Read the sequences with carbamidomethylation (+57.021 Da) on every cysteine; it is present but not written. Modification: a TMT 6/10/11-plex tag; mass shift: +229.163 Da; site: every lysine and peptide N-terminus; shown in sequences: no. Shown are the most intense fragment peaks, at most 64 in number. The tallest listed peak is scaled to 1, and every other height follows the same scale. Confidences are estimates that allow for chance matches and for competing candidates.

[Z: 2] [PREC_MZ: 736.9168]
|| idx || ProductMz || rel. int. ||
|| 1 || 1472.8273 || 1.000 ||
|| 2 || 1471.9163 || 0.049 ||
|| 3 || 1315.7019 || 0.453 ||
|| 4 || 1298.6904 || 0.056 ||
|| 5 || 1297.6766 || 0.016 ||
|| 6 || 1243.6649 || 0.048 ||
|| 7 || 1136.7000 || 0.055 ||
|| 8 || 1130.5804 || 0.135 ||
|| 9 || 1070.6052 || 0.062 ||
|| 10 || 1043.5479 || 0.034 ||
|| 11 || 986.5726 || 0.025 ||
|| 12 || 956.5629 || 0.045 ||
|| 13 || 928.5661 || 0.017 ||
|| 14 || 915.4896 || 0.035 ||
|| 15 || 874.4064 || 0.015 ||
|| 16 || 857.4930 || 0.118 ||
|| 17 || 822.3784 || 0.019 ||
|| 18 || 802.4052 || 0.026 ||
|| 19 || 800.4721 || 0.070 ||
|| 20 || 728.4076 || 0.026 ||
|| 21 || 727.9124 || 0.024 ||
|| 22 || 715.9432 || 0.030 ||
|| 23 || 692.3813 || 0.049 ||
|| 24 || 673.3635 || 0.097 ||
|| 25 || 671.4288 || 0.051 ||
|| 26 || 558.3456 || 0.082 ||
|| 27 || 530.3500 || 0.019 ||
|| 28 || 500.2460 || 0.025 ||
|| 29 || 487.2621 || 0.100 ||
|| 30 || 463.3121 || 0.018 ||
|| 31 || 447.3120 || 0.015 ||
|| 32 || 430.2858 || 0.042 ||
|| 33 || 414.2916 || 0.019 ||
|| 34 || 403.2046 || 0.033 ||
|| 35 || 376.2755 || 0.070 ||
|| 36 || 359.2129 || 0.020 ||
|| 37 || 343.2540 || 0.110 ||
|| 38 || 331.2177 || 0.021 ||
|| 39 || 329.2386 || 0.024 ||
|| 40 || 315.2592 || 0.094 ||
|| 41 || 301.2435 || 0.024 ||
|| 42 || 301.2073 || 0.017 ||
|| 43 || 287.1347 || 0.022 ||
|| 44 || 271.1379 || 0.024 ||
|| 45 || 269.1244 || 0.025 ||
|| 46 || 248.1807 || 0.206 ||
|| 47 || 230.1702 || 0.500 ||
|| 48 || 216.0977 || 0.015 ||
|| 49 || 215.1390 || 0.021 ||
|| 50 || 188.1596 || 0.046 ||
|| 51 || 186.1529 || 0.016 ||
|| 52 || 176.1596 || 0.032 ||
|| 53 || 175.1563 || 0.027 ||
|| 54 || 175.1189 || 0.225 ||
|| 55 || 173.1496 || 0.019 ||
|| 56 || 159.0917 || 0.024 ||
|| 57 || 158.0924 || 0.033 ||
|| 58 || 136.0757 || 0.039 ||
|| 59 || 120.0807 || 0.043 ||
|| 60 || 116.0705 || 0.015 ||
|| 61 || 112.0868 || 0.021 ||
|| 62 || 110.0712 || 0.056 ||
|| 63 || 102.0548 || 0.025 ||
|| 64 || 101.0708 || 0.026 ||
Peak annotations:
ion	m/z
y1 +R	175.1189
y6	673.3635
y7 +E	802.4052
y8 +L	915.4896
y9 +Q	1043.5479
y10 +S	1130.5804
b1 +L	343.2540
b2 +S	430.2858
b3 +Q	558.3456
b4 +L	671.4288
b5 +E	800.4721
b6 +G	857.4930
b7 +V	956.5629
b8 +N	1070.6052
y1-NH3	158.0924
y2-NH3	287.1347
y4-NH3	500.2460
a1	315.2592
a3	530.3500
a7	928.5661
prec-H2O++	727.9124
prec-NH3++	728.4076
prec	1472.8273
internal GVN	271.1379
immonium Q	101.0708
immonium E	102.0548
immonium R-NH3	112.0868
whole tag	230.1702
Call: LSQLEGVNVER (0.99)
Mods: only the fixed ones | Formula: C60[13C]4H110N17[15N]O21 | Monoisotopic mass: 1471.8197 Da | Precursor mass error: -0.5 ppm | Bonds covered: 9 of 10 | Organism: Homo sapiens | Residues whose order the peaks leave open: V9-E10

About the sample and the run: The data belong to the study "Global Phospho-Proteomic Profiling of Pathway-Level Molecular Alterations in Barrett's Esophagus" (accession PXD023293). The sample derives from Homo sapiens. Sample conditions: material: esophageal biopsy; multiplexed: Barrett's esophagus, paired adjacent normal and non-Barrett's control biopsies. The proteins underwent trypsin digestion. Spectrometer: Q Exactive HF-X. Processing: isotope clusters collapsed and converted to charge 1; other peaks left as measured.